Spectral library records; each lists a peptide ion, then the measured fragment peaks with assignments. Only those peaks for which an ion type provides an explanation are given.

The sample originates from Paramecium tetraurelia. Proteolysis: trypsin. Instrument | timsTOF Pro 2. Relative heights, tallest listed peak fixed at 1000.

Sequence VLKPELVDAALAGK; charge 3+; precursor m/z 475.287
(102.06 161) "imm. E"
(129.10 825) "y1-H2O"
(130.09 157) "y1-NH3"
(185.16 323) "a2"
(204.13 323) "y2"
(258.11 194) "int. DAA"
(275.17 545) "y3"
(459.29 196) "y5"
(468.28 222) "int. LKPE"
(530.32 176) "y6"
(554.29 115) "int. PELVD"
(567.35 136) "b5"
(645.36 1000) "y7"
(680.43 644) "b6"
Confidence in the match: 0.99

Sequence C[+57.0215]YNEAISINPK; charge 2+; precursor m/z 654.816
(129.10 132) "y1-H2O"
(130.09 66) "y1-NH3"
(133.04 300) "a1"
(136.08 348) "imm. Y"
(147.11 67) "y1"
(244.16 377) "y2"
(296.11 1000) "a2"
(315.13 99) "int. NEA"
(324.10 344) "b2"
(341.18 100) "y3-NH3"
(358.21 131) "y3"
(438.14 146) "b3"
(550.16 115) "b4-NH3"
(558.32 389) "y5"
(671.41 163) "y6"
(742.44 136) "y7"
(985.52 573) "y9"
Confidence in the match: 0.99